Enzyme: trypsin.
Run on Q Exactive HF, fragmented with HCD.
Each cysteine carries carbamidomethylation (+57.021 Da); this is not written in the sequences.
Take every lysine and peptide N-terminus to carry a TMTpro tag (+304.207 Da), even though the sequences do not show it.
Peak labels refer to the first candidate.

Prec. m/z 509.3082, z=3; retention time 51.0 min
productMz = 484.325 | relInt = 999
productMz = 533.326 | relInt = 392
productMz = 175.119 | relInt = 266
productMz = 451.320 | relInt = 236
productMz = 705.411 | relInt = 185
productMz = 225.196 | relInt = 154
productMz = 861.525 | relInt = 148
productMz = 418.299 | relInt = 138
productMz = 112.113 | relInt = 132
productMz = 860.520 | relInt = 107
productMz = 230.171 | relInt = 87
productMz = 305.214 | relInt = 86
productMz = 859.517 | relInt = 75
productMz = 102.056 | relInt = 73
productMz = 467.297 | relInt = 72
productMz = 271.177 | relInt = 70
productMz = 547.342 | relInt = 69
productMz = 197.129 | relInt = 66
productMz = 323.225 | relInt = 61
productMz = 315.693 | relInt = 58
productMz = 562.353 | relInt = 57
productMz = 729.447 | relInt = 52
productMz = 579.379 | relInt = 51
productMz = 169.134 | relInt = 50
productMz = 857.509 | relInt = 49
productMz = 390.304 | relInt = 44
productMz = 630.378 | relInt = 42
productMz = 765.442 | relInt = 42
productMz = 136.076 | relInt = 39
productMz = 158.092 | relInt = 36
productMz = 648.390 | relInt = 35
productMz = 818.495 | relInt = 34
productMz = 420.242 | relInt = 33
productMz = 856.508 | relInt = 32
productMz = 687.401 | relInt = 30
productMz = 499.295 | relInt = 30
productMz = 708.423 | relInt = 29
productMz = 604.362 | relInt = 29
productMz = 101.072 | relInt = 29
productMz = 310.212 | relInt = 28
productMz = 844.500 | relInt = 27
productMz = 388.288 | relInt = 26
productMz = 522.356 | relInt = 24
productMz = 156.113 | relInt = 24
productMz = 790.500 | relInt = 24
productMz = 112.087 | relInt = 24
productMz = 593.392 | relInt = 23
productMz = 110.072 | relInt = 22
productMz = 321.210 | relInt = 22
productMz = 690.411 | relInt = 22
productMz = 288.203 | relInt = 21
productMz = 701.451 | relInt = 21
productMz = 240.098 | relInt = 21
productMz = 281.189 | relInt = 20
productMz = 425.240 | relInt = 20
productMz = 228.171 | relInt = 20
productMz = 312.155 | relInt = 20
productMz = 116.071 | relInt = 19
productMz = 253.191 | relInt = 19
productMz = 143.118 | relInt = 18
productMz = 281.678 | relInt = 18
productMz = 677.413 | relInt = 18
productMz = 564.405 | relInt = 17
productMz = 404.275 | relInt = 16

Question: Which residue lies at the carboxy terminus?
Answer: K (lysine).

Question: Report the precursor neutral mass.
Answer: In daltons, 1524.903, from (m/z − 1.00728) × 3.

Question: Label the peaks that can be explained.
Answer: 451.320 is y1 | 579.379 is y2 | 708.423 is y3 | 418.299 is b1 | 547.342 is b2 | 648.390 is b3 | 705.411 is b4 | 818.495 is b5 | 562.353 is y2-NH3 | 281.678 is y2-NH3++ | 690.411 is y3-H2O | 860.520 is y5-H2O | 630.378 is b3-H2O | 687.401 is b4-H2O | 390.304 is a1 | 677.413 is a4 | 790.500 is a5 | 101.072 is imm(Q) | 102.056 is imm(E) | 305.214 is whole tag

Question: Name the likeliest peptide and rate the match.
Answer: LETGLEQK [0.99]

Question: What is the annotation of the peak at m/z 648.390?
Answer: You are looking at b3 at m/z 648.390, which corresponds to the first 3 residues (LET), charge 1+.

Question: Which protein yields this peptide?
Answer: Patched family protein (ATNPC1-2, F4JTN1), residues 870 to 877; number of other genes with the same peptide: 4.